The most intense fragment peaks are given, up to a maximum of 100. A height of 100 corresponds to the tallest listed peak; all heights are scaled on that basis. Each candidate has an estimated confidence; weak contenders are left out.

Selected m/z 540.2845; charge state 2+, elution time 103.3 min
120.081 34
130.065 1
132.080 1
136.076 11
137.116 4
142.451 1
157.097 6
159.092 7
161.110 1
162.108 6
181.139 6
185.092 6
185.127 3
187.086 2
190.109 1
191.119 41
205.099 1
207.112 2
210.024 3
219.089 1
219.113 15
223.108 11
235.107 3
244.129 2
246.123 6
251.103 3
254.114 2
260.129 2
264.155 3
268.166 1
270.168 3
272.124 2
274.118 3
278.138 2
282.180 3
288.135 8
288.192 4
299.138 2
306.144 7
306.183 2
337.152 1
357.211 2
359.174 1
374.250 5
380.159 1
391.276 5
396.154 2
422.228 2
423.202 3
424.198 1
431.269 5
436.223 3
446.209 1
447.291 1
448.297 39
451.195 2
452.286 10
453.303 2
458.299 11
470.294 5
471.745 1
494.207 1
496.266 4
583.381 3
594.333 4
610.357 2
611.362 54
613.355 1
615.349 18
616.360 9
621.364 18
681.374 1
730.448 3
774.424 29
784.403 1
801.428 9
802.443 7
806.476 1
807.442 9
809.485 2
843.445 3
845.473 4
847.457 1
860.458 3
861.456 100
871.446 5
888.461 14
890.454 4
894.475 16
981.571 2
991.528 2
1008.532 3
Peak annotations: [(861.456, "y7"), (611.362, "y5"), (191.119, "a2"), (448.297, "y4"), (120.081, "Imm-F"), (774.424, "y6"), (219.113, "b2"), (223.108, "int SY-CO"), (136.076, "Imm-Y"), (288.135, "b3-H2O"), (306.144, "b3"), (181.139, "y1"), (431.269, "y4-NH3"), (374.250, "y3-NH3"), (391.276, "y3"), (594.333, "y5-NH3"), (843.445, "y7-H2O"), (251.103, "int SY"), (1008.532, "y8"), (235.107, "int FS"), (207.112, "int FS-CO"), (422.228, "y7-H2O++"), (306.183, "y5++"), (451.195, "b4-H2O"), (268.166, "int GPL")]
Top candidate: AFSYYGPLR(+6.02) [0.99]
Modifications: a heavy SILAC label on R9; Theoretical neutral mass: 1078.5543 Da; Precursor mass error: +0.1 ppm; Protein match: Serine/arginine-rich splicing factor 7 (SRSF7, Q16629); Residues: 30-38; Protein's organism: Homo sapiens; Stretches of unproven order: P7-L8

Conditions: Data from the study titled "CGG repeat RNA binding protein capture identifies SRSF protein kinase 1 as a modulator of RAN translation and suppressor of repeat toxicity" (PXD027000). The analysed material came from Homo sapiens. Conditions of this sample: strain: HEK293T; material: cells; extract: FLAG pull-down of PP7-tagged RNA. The proteins were cleaved with trypsin. Which instrument and fragmentation? Orbitrap Fusion and HCD.